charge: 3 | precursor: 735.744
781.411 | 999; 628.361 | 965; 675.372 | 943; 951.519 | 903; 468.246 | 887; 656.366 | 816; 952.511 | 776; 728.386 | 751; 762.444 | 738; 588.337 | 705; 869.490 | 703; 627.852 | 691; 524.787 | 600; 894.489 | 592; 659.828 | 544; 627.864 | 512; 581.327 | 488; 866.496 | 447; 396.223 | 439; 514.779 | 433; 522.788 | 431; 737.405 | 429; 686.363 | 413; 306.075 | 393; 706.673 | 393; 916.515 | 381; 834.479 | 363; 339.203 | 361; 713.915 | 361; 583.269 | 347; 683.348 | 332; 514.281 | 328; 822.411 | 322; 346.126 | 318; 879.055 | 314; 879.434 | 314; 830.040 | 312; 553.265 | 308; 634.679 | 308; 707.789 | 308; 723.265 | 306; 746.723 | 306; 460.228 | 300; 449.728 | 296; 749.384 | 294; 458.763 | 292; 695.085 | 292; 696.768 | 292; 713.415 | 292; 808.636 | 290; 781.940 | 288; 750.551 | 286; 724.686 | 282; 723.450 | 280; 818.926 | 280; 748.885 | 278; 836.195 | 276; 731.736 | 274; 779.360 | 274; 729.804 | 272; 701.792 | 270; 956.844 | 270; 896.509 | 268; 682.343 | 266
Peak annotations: 781.411: b7 | 675.372: y6 | 951.519: b9 | 468.246: b4 | 656.366: y12²⁺ | 762.444: y14²⁺ | 588.337: y5 | 869.490: y16²⁺ | 627.852: y11²⁺ | 524.787: b10²⁺ | 894.489: b8 | 581.327: b11²⁺ | 866.496: a8 | 396.223: internal-GPIQ | 522.788: y9²⁺ | 916.515: y8 | 339.203: internal-PIQ | 583.269: b5 | 514.281: y9-NH3²⁺ | 458.763: y8²⁺ | 682.343: b6
Proposed sequence: (pyro)-QEKVDVVLGPIQLQSPSKEK (almost certain)
Elemental formula: C98H165N25O32; Calculated mass: 2204.2052 Da; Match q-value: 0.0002; From protein: Scavenger receptor cysteine-rich domain-containing protein DMBT1 (Dmbt1, Q60997); Stretches of unproven order: Q1-V4, L13-Q14, P16-K20

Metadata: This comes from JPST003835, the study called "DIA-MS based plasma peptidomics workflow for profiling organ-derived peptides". The sample was obtained from Mus musculus. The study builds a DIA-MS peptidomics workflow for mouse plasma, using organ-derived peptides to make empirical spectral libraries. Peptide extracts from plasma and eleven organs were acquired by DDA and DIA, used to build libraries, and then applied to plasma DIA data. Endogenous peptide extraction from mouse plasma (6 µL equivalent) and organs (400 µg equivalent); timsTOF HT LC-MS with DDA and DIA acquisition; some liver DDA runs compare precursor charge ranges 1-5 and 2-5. Conditions of this sample: material: pancreas; extract: endogenous peptide extract. Was there a digestion step? No, the peptides were measured without protease treatment. Spectra were acquired on timsTOF HT.